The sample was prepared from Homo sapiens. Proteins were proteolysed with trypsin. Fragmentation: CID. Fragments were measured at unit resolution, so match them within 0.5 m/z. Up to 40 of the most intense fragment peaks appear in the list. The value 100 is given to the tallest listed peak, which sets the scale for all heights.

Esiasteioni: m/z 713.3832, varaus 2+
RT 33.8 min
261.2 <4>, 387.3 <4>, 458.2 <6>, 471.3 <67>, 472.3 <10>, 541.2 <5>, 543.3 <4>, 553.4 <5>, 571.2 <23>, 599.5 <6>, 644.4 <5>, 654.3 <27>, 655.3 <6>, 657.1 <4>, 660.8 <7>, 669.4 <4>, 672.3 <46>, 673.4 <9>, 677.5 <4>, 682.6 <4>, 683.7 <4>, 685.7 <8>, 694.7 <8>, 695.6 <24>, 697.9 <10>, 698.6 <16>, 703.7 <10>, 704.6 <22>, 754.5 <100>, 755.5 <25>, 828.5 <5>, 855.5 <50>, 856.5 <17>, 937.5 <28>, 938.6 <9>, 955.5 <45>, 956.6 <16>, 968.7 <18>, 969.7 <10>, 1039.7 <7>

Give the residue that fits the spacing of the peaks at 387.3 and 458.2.
A residue mass of 71.0, that of alanine (A), matches the observed gap of 70.9.

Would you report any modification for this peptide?
No, none.

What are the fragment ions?
261.2 [y2]; 387.3 [b4]; 458.2 [b5]; 471.3 [y4]; 472.3 [y4 M+1]; 543.3 [a6]; 571.2 [b6]; 644.4 [a7]; 654.3 [b7-H2O]; 655.3 [b7-H2O M+1]; 672.3 [b7]; 673.4 [b7 M+1]; 704.6 [parent-H2O++]; 754.5 [y7]; 755.5 [y7 M+1]; 828.5 [a9]; 855.5 [y8]; 937.5 [b10-H2O]; 938.6 [b10-H2O M+1]; 955.5 [b10]; 956.6 [b10 M+1]; 968.7 [y9]; 969.7 [y9 M+1]; 1039.7 [y10]

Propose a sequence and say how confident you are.
AGEEALTPSVPINK - very strong

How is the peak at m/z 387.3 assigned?
At m/z 387.3 the ion is b4, which denotes the first 4 residues (AGEE), charge 1+.